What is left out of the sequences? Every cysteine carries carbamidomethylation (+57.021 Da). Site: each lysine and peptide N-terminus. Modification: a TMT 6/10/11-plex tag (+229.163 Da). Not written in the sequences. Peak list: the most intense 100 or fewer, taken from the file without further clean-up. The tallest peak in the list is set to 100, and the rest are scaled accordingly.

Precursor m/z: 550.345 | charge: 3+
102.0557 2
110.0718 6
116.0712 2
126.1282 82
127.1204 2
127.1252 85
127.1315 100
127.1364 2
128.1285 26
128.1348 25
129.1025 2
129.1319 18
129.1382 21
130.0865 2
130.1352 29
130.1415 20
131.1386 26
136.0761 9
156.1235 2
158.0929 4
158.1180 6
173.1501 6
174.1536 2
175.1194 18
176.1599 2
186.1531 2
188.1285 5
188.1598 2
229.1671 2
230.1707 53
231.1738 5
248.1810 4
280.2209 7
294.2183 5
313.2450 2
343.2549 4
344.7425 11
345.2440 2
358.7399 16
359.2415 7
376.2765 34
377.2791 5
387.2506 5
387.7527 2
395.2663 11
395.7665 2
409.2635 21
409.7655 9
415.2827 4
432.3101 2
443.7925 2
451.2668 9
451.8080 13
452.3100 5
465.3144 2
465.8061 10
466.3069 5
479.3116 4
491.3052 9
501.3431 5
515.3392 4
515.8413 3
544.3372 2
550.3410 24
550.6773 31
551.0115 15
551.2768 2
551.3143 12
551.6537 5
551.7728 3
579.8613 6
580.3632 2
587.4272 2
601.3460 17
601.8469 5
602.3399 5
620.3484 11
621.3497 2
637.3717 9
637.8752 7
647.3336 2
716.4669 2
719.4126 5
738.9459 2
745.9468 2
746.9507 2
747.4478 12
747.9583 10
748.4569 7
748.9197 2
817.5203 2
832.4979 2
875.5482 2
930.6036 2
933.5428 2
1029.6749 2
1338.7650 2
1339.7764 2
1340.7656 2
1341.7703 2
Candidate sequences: {"KETLVEDK": "99%"}
Chemical formula: C65[13C]12H132N13[15N]3O22
Calculated mass: 1648.0016 Da
Intensity explained: 74%
Cleavages seen: 7 of 7
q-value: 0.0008
Residues the ladder does not order: none
Annotation:
- tag reporter, 127.13
- tag reporter, 127.13
- tag reporter, 126.13
- whole tag, 230.17
- y1, 376.28
- prec³⁺ iso1, 550.68
- tag reporter, 130.14
- tag reporter, 128.13
- tag reporter, 131.14
- tag reporter, 128.13
- prec³⁺, 550.34
- tag reporter, 129.14
- b3²⁺, 409.26
- tag reporter, 130.14
- tag reporter, 129.13
- b2²⁺, 358.74
- prec³⁺ iso2, 551.01
- y3, 620.35
- b4²⁺, 465.81
- y2, 491.31
- b3²⁺ iso1, 409.77
- b7²⁺, 637.37
- b2²⁺ iso1, 359.24
- b7²⁺ iso1, 637.88
- b6²⁺, 579.86
- b4²⁺ iso1, 466.31
- whole tag iso1, 231.17
- y4, 719.41
- y1 iso1, 377.28
- y3-H2O, 602.34
- b1²⁺, 294.22
- b5²⁺, 515.34
- b5²⁺ iso1, 515.84
- E immonium, 102.06
- y6, 933.54
- y5, 832.50
- b4, 930.60
- y3 iso1, 621.35
- tag reporter, 127.14
- b6²⁺ iso1, 580.36
- b1, 587.43
- b5, 1029.67
- b3, 817.52
- b2, 716.47
- tag reporter, 127.12
- prec-H2O³⁺, 544.34

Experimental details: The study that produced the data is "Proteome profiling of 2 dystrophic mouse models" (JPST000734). Biological source: Mus musculus. The peptides come from proteins digested with trypsin. Peptides were fragmented with HCD and the spectra were recorded on Q Exactive.